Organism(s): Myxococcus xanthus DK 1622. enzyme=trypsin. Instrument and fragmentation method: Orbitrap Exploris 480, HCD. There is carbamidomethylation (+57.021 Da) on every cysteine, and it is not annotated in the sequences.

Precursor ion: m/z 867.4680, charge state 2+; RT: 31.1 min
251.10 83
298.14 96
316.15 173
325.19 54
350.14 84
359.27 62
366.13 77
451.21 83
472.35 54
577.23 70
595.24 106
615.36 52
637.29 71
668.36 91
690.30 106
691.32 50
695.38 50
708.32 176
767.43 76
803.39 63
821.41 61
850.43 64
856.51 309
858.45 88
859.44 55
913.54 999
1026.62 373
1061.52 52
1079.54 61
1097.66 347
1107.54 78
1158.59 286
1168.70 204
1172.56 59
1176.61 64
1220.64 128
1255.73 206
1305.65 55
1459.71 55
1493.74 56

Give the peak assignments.
913.54 (y9) | 1026.62 (y10) | 1097.66 (y11) | 856.51 (y8) | 1255.73 (y13) | 1168.70 (y12) | 708.32 (b7) | 316.15 (b3) | 690.30 (b7-H2O) | 298.14 (b3-H2O) | 251.10 (int(YS)) | 366.13 (int(SDY)) | 637.29 (b6) | 803.39 (b8-H2O) | 359.27 (y3) | 821.41 (b8) | 472.35 (y4)

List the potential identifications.
LSDYSAALGPESALLVK, 99%

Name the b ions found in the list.
b3, b6, b7 and b8.

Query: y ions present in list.
y3, y4, y8, y9, y10, y11, y12 and y13.

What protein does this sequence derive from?
L-seryl-tRNA(Sec) selenium transferase (selA, Q1D729), residues 211 to 227.